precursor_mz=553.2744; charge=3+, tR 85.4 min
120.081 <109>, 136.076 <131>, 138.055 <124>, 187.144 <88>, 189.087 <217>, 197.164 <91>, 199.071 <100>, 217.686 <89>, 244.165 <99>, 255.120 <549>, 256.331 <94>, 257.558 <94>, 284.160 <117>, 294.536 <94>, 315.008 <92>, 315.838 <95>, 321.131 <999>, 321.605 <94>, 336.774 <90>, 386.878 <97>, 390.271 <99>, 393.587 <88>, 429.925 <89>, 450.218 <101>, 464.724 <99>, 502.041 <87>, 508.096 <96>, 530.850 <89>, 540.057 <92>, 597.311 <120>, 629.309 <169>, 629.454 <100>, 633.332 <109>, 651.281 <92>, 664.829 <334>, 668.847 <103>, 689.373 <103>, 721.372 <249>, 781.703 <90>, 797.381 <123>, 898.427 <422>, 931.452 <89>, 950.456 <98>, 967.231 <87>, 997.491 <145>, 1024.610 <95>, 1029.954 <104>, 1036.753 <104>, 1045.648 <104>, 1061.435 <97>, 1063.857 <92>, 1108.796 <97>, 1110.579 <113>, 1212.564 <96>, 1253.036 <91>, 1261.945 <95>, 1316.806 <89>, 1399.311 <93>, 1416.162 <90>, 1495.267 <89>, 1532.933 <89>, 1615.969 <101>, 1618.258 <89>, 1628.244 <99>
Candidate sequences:
1) DTLAM(+15.99)LVTYTDRDK (confidence 0.99)
Modified residues: oxidation on M5
Calculated monoisotopic mass: 1656.8029 Da
Share of listed intensity explained: 26%
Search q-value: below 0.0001
Protein's organism: Chlamydomonas reinhardtii
Neutral mass: 1656.801 Da
Residues whose order the peaks leave open: D1-T2, Y9-K14
Fragment ions: 898.427 is y7 | 664.829 is y11^2 | 721.372 is y12^2 | 189.087 is a2 | 629.309 is y10^2 | 997.491 is y8 | 136.076 is immonium Y | 797.381 is y6 | 597.311 is y10-CH4SO^2 | 1110.579 is y9 | 689.373 is y12-CH4SO^2 | 199.071 is b2-H2O

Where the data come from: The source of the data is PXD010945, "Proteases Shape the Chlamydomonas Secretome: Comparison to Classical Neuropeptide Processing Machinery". This one is from Chlamydomonas reinhardtii. Sample details: material: soluble secretome of mating gametes; extract: SDS-PAGE gel slice, tryptic digest. Protease used: trypsin. Spectrometer: Orbitrap Fusion.